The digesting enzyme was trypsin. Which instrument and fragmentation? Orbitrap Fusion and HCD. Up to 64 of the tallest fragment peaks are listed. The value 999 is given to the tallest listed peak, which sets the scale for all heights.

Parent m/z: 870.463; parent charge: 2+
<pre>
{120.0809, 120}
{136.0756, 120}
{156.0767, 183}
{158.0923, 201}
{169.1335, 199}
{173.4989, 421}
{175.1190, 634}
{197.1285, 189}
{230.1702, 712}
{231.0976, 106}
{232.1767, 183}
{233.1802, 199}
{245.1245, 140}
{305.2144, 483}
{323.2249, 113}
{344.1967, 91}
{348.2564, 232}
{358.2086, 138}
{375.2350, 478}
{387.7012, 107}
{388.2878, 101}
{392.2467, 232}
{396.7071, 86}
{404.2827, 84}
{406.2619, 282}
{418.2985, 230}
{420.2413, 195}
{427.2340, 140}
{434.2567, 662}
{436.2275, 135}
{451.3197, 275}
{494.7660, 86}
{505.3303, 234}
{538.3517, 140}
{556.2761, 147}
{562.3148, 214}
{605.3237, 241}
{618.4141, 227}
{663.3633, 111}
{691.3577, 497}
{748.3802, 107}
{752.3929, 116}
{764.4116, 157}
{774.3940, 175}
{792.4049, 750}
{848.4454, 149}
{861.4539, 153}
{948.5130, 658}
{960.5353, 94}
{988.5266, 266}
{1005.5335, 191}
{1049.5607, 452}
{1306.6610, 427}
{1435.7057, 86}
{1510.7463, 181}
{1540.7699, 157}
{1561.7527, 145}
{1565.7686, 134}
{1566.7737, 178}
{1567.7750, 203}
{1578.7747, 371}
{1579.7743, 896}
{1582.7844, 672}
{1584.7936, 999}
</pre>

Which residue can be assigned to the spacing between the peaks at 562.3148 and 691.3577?
They sit 129.0429 apart, and that matches glutamate (E) (residue mass 129.0426).

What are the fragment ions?
120.08 is imm F | 158.09 is y1-NH3 | 175.12 is y1 | 245.12 is y2-NH3 | 305.21 is intact tag | 344.20 is internal PVF | 358.21 is y3-NH3 | 375.24 is y3 | 406.26 is a1 | 434.26 is b1 | 562.31 is b2 | 605.32 is y5 | 663.36 is a3 | 691.36 is b3 | 752.39 is y6 | 764.41 is a4 | 774.39 is b4-H2O | 792.40 is b4 | 861.45 is precursor-H2O²⁺ | 948.51 is y8 | 960.54 is a6 | 988.53 is b6 | 1049.56 is y9 | 1306.66 is y11

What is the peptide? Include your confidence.
(+304.21)-EQETPVFTELSR, firm, 99%

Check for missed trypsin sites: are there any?
None present.

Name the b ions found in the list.
b1, b2, b3, b4 and b6.